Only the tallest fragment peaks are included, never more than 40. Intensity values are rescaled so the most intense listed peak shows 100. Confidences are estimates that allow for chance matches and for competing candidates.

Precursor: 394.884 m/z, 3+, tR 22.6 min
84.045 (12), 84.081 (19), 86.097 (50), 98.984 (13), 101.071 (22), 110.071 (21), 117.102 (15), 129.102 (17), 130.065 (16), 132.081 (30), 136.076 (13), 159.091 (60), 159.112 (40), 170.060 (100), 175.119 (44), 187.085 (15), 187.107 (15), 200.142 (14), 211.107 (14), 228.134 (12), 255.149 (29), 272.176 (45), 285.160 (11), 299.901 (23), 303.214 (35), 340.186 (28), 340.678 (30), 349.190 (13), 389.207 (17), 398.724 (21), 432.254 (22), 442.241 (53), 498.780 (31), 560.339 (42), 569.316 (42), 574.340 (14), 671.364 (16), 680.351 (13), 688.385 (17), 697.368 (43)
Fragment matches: 175.119 (y(1)) | 303.214 (y(2)) | 432.254 (y(3)) | 569.316 (y(4)) | 285.160 (y(4)^2+) | 697.368 (y(5)) | 349.190 (y(5)^2+) | 398.724 (y(6)^2+) | 442.241 (y(7)^2+) | 498.780 (y(8)^2+) | 680.351 (y(5)-NH3) | 340.186 (y(5)-H2O^2+) | 340.678 (y(5)-NH3^2+) | 272.176 (a(2)) | 389.207 (p-NH3^3+) | 159.112 (internal SV-CO) | 187.107 (internal SV) | 228.134 (internal VQ) | 84.045 (Imm-E-H2O) | 84.081 (Imm-K-NH3) | 86.097 (Imm-L/I) | 101.071 (Imm-Q) | 110.071 (Imm-H) | 159.091 (Imm-W)
Call: WISVQHEKR
Conf.: very high, 99%
Modified residues: none; Theoretical neutral mass: 1181.6305 Da; Explained intensity: 64%; Bonds covered: 8 of 8; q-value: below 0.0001; Protein: Aldehyde dehydrogenase (BATR1942_01265, A0ABM5LTM7); Position in protein: 473-481; Residues whose order the peaks leave open: none

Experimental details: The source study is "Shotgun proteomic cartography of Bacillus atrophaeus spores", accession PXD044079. The sample material stems from Bacillus atrophaeus ATCC 9372. Conditions of this sample: strain: ATCC 9372; material: spores; extract: SDS-PAGE single band, trypsin digest. Proteolysis: trypsin. The measurements were made on Q Exactive HF.